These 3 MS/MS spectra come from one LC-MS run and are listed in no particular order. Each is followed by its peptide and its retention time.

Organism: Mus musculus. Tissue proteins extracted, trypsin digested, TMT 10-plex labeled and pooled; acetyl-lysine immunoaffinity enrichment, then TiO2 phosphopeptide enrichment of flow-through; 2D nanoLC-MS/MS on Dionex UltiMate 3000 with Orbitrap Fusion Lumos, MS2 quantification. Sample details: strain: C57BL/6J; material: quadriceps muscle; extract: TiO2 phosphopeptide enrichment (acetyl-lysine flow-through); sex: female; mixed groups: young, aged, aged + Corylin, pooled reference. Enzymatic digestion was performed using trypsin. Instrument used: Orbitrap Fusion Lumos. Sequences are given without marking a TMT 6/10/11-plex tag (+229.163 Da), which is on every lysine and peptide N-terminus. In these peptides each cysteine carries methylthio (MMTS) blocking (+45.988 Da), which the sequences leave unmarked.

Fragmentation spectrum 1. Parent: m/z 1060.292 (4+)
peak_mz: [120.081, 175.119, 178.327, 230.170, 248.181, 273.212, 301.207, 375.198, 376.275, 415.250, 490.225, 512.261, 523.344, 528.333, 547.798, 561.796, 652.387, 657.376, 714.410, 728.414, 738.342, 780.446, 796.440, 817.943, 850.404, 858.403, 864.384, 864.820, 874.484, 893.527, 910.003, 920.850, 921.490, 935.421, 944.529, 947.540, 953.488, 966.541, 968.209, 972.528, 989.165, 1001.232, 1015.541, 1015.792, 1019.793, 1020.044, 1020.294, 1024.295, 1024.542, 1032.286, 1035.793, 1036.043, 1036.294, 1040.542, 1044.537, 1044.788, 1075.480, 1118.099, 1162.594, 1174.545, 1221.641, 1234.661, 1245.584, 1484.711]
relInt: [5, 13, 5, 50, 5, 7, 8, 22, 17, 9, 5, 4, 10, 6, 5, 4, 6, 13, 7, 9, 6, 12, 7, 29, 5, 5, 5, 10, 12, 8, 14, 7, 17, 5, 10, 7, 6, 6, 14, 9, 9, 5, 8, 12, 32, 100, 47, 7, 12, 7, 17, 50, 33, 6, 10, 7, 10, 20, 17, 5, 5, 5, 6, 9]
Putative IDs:
1. ANLEAFTADKDIAITSDKPAAAVGM(+15.99)AGS(+79.97)FTDAER: strong
Peaks accounted for: 120.08: Imm-F; 175.12: y1; 230.17: whole tag; 273.21: a1; 301.21: b1; 375.20: y3; 415.25: b2; 490.23: y4; 528.33: b3; 657.38: b4; 728.41: b5; 738.34: y6; 817.94: b11^2; 864.38: y8-H3PO4; 864.82: b18^3; 874.48: b12^2; 910.00: b13^2; 920.85: b20^3; 935.42: y9-H3PO4; 944.53: b21^3; 953.49: y17-H3PO4^2; 966.54: b14^2; 968.21: b22^3; 1001.23: b23^3; 1035.79: parent-H3PO4^4; 1036.04: parent-H3PO4^4 13C; 1036.29: parent-H3PO4^4 13C2; 1118.10: b17^2; 1162.59: b9
Elution time: 67.1 minutes

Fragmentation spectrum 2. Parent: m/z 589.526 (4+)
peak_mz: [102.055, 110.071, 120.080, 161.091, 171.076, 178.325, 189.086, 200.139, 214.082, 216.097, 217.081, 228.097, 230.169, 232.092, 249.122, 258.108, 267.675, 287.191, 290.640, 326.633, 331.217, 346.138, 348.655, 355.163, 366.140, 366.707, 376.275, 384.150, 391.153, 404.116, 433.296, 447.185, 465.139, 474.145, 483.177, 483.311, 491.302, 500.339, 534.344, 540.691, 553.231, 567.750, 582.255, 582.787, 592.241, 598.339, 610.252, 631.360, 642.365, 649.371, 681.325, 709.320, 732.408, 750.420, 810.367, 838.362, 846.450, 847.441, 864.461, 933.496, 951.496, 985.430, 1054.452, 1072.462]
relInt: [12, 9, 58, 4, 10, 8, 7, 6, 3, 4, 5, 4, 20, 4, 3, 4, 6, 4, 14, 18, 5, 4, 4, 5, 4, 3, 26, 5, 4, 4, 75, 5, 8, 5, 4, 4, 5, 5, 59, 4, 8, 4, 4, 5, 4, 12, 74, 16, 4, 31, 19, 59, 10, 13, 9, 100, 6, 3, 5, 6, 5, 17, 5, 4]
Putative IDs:
1. SCSGVEFSTSGSSNTDTGK: very strong
Peaks accounted for: 102.06: Imm-E; 120.08: Imm-F; 161.09: ST-CO internal; 171.08: ST-H2O internal; 189.09: ST internal; 214.08: SGS-H2O internal; 216.10: NT internal; 217.08: TD internal; 230.17: whole tag; 232.09: SGS internal; 267.68: y3^2; 366.71: y5-H2O^2; 376.28: y1; 433.30: y2; 534.34: y3; 553.23: b3; 582.26: a4; 582.79: y10-H2O^2; 592.24: b4-H2O; 610.25: b4; 631.36: y4-H2O; 649.37: y4; 681.33: a5; 709.32: b5; 732.41: y5-H2O; 750.42: y5; 810.37: a6; 838.36: b6; 846.45: y6-H2O; 847.44: y6-NH3; 864.46: y6; 951.50: y7; 985.43: b7; 1054.45: b8-H2O; 1072.46: b8
Elution time: 47.6 minutes

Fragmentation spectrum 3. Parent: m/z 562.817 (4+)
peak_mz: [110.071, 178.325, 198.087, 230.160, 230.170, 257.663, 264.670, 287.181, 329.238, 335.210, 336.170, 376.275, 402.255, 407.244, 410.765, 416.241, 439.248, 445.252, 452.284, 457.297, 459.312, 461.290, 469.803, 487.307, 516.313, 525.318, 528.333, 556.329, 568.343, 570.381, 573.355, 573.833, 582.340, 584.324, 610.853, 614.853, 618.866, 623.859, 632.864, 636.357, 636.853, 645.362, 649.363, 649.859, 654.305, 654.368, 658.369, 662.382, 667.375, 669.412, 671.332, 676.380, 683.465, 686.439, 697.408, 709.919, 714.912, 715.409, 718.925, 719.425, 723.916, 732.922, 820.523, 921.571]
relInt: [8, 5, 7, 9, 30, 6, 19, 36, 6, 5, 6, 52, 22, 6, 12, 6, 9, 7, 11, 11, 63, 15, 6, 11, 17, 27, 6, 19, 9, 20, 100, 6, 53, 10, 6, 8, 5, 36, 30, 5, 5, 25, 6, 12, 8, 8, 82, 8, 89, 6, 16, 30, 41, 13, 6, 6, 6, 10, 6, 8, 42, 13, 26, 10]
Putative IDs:
1. VQLLHTQNTSLINT(+79.97)K: very strong
Peaks accounted for: 110.07: Imm-H; 230.16: y2-H3PO4^2; 230.17: whole tag; 287.18: y3-H3PO4^2; 329.24: b1; 336.17: y3^2; 376.28: y1; 402.26: b5-NH3^2; 410.77: b5^2; 452.28: b6-H2O^2; 457.30: b2; 459.31: y2-H3PO4; 461.29: b6^2; 516.31: b7-H2O^2; 525.32: b7^2; 570.38: b3; 573.36: y3-H3PO4; 573.83: b8-NH3^2; 582.34: b8^2; 623.86: b9-H2O^2; 632.86: b9^2; 654.31: y3-NH3; 667.38: b10-H2O^2; 671.33: y3; 676.38: b10^2; 683.47: b4; 686.44: y4-H3PO4; 723.92: b11-H2O^2; 732.92: b11^2; 820.52: b5; 921.57: b6
Elution time: 55.4 minutes